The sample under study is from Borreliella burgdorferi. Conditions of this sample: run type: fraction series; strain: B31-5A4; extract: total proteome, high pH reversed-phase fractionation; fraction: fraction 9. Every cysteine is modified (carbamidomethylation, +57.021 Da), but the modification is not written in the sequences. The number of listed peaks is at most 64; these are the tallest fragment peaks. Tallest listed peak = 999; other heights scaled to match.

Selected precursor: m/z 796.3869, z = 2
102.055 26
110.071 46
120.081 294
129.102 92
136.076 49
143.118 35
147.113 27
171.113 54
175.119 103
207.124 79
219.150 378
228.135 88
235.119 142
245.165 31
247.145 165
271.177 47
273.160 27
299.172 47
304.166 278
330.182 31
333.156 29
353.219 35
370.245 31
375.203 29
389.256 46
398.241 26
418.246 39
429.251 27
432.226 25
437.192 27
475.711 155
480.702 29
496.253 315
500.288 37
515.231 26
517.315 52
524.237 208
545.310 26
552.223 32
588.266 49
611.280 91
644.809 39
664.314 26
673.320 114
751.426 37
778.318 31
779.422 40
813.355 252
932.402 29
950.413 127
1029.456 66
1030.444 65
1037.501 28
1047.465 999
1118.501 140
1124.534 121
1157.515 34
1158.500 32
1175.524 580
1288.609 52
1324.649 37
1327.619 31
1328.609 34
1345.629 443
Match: FVGLGAPHW[Oxidation]DSYAR
Confidence: confident
Other candidates: none in contention
Modified residues: oxidation on W9 | Elemental formula: C74H102N20O20 | Explained intensity: 87% | Order taken from the database: F1-V2, S11-A13
Peak annotations: {"y1": 175.119, "y4": 496.253, "y5": 611.280, "y6": 813.355, "y7": 950.413, "y7(2+)": 475.711, "y8": 1047.465, "y8(2+)": 524.237, "y9": 1118.501, "y10": 1175.524, "y10(2+)": 588.266, "y11": 1288.609, "y11(2+)": 644.809, "y12": 1345.629, "y12(2+)": 673.320, "b2": 247.145, "b3": 304.166, "b6": 545.310, "b8": 779.422, "y7-H2O": 932.402, "y8-H2O": 1029.456, "y8-NH3": 1030.444, "y8-H2O(2+)": 515.231, "y10-H2O": 1157.515, "y10-NH3": 1158.500, "y12-H2O": 1327.619, "y12-H2O(2+)": 664.314, "b12-H2O": 1328.609, "a2": 219.150, "a6": 517.315, "a8": 751.426, "internal GL-CO": 143.118, "internal GL": 171.113, "internal PH-CO": 207.124, "internal GLG": 228.135, "internal PH": 235.119, "internal GLGA": 299.172, "internal PHW[Oxidation]": 437.192, "internal PHW[Oxidation]D": 552.223, "imm H": 110.071, "imm F": 120.081, "imm Y": 136.076}